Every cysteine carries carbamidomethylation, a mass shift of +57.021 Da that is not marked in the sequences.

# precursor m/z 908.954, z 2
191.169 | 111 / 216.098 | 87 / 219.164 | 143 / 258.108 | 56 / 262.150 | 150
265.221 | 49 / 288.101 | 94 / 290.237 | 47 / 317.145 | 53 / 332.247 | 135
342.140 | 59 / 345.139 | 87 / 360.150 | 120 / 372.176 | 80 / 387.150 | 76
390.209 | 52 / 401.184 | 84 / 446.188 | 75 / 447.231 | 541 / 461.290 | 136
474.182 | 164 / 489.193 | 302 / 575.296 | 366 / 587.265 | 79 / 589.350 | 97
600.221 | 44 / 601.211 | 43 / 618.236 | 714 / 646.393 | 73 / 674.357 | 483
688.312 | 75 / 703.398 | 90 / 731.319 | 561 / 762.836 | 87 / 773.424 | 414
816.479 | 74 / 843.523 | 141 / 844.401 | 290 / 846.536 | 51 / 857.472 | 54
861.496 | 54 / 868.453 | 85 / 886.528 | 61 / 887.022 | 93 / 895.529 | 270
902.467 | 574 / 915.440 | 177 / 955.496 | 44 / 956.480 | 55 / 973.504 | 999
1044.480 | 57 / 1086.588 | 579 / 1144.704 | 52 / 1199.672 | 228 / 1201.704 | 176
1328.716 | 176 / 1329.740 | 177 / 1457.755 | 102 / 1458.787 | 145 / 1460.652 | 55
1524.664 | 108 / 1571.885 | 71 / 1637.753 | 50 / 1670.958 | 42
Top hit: (+43.01)-TSQEELLAEVVQGQSR - 0.99
Monoisotopic mass: 1815.8963 Da
Matched intensity: 67%
Protein match: Zinc finger CCCH domain-containing protein 14 (ZC3H14, Q6PJT7)
Measured neutral mass: 1815.893 Da
Ion assignments: {"int(SQ)": 216.098, "int(QE)": 258.108, "y2": 262.150, "b3-H2O": 342.140, "int(SQE)": 345.139, "b3": 360.150, "int(EEL)": 372.176, "int(QEE)": 387.150, "y3": 390.209, "y4": 447.231, "int(SQEE)": 474.182, "b4": 489.193, "b5-H2O": 600.221, "b5-NH3": 601.211, "b5": 618.236, "y6": 674.357, "b6": 731.319, "y7": 773.424, "b7": 844.401, "y8": 902.467, "b8": 915.440, "y9-H2O": 955.496, "y9-NH3": 956.480, "y9": 973.504, "b9": 1044.480, "y10": 1086.588, "y11": 1199.672, "y12": 1328.716, "y13": 1457.755}

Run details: Biological source: Homo sapiens. The digestion used trypsin. Fragmentation was done with HCD.